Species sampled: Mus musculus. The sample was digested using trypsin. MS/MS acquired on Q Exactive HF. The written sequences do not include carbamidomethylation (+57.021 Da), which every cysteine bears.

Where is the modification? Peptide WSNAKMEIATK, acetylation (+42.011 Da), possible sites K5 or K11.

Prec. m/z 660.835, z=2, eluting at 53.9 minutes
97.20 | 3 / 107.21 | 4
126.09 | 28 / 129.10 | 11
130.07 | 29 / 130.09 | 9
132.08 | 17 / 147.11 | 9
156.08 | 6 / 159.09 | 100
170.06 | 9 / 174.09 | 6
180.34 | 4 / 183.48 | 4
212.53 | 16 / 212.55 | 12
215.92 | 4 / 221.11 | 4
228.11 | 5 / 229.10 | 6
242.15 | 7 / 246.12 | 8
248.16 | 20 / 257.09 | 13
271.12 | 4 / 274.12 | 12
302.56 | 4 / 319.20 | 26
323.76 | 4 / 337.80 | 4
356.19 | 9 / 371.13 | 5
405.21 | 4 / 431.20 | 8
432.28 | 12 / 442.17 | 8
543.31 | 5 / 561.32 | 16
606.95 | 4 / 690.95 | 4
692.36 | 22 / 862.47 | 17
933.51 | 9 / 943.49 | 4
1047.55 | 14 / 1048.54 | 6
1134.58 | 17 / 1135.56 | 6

It is K5, and not K11, that fits y2 at 248.16, y3 at 319.20 and y6 at 692.36. Site: K5. Peptide: WSNAK[+42.0106]MEIATK.

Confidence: confident
Peak annotations: 159.09 (Imm-W) | 126.09 (Imm-K(ac)-NH3) | 319.20 (y3) | 692.36 (y6) | 248.16 (y2) | 1134.58 (y10) | 862.47 (y7) | 561.32 (y5) | 1047.55 (y9) | 274.12 (b2) | 432.28 (y4) | 129.10 (y1-H2O) | 356.19 (NAK[+42.0106] internal) | 147.11 (y1) | 933.51 (y8) | 130.09 (y1-NH3) | 246.12 (a2) | 431.20 (K[+42.0106]ME internal) | 442.17 (b4-NH3) | 242.15 (AK[+42.0106] internal) | 371.13 (b3-NH3) | 543.31 (y5-H2O)